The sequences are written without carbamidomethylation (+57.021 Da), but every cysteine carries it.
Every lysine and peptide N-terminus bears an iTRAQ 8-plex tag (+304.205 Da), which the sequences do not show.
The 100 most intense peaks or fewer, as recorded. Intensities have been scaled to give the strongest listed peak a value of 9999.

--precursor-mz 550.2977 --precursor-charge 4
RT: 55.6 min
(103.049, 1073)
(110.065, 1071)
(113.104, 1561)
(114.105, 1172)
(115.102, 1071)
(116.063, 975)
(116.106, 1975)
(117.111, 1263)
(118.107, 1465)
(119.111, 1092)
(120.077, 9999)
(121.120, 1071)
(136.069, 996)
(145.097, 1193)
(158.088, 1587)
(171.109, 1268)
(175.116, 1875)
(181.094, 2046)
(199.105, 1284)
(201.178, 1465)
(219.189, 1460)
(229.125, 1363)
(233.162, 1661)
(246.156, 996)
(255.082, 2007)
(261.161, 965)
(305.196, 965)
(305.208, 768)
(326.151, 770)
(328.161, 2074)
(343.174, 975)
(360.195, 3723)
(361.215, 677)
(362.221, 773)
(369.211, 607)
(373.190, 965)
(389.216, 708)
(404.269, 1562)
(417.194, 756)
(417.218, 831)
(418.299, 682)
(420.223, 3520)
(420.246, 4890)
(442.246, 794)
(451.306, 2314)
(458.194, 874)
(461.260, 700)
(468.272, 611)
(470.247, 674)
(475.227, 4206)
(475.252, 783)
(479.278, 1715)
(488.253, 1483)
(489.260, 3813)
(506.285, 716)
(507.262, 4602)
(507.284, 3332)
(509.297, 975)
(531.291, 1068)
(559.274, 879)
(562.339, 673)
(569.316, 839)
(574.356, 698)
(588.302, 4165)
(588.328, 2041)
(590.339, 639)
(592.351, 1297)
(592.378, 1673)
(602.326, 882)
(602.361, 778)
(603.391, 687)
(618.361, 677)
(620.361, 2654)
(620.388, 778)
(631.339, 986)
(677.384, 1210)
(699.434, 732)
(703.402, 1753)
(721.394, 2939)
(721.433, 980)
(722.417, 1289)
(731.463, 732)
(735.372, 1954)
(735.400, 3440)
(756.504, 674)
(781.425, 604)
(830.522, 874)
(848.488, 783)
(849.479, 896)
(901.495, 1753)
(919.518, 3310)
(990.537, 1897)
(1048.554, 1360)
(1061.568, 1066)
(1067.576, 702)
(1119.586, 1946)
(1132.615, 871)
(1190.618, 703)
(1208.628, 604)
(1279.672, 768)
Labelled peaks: 113.104 -> tag reporter, 114.105 -> tag reporter, 115.102 -> tag reporter, 116.106 -> tag reporter, 117.111 -> tag reporter, 118.107 -> tag reporter, 119.111 -> tag reporter, 121.120 -> tag reporter, 175.116 -> y(1), 229.125 -> y(2)-NH3, 233.162 -> internal LF-CO, 246.156 -> y(2), 261.161 -> internal LF, 343.174 -> y(3)-NH3, 360.195 -> y(3), 420.246 -> b(1), 458.194 -> y(4)-NH3, 475.227 -> y(4), 479.278 -> a(2), 489.260 -> b(2)-H2O, 507.262 -> b(2), 531.291 -> y(10)^2+, 588.302 -> y(5), 592.351 -> a(3), 620.361 -> b(3), 631.339 -> y(12)-H2O^2+, 703.402 -> b(4)-H2O, 721.394 -> b(4), 735.372 -> y(6), 901.495 -> b(6)-H2O, 919.518 -> b(6), 990.537 -> y(9), 1048.554 -> b(7)-H2O, 1061.568 -> y(10), 1119.586 -> b(8)-H2O, 1132.615 -> y(11), 1190.618 -> b(9)-H2O, 1208.628 -> b(9), 1279.672 -> b(10)
Putative IDs:
1) DSLTPTFAAAALFIDNAR: 99%
Molecular formula: C92[13C]7H156N25[15N]O30
Monoisotopic mass: 2197.1686 Da
Bond coverage: 15 of 17
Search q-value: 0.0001
Measured neutral mass: 2197.162 Da
Residues the ladder does not order: P5-T6, A11-L12

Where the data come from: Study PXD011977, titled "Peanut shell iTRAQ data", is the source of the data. Organism: Arachis hypogaea. Conditions of this sample: run type: fraction series; material: shell; extract: high-pH reversed-phase peptide fraction; itraq channels: mixed treatment conditions. Digestion enzyme: trypsin. The instrument in this experiment was TripleTOF 5600.